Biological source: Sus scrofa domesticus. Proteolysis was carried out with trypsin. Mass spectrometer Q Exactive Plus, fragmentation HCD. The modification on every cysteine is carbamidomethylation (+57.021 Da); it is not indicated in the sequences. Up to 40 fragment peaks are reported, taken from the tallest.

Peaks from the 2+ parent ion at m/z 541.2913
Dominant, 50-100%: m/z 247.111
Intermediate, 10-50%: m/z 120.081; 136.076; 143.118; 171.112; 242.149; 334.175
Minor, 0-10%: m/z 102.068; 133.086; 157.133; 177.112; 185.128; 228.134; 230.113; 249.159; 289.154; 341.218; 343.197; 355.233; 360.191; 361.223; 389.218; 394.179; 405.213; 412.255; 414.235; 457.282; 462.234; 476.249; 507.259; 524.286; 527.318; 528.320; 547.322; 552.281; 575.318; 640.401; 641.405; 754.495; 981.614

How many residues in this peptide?
The peptide has 10 residues.

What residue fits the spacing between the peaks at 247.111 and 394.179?
Here the gap is 147.068, a match for phenylalanine (F) with its residue mass of 147.068.

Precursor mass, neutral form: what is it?
M = (m/z − 1.00728) × 2 = 1080.568 Da.

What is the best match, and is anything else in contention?
AVYIGALFPM
Assignment confidence: 99%
Lower-ranked matches: none

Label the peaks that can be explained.
m/z 120.081: imm(F)
m/z 136.076: imm(Y)
m/z 143.118: a2
m/z 157.133: AL-CO internal
m/z 171.112: b2
m/z 185.128: AL internal
m/z 242.149: IGA internal
m/z 247.111: y2
m/z 334.175: b3
m/z 355.233: IGAL internal
m/z 389.218: GALF internal
m/z 394.179: y3
m/z 405.213: YIGA internal
m/z 507.259: y4
m/z 547.322: a6
m/z 575.318: b6

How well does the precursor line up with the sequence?
The m/z should be 541.2912 in theory, so the error is +0.2 ppm.

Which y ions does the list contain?
y2, y3 and y4.

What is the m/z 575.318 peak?
Peak at m/z 575.318, assigned b6: the first 6 residues (AVYIGA), charge 1+.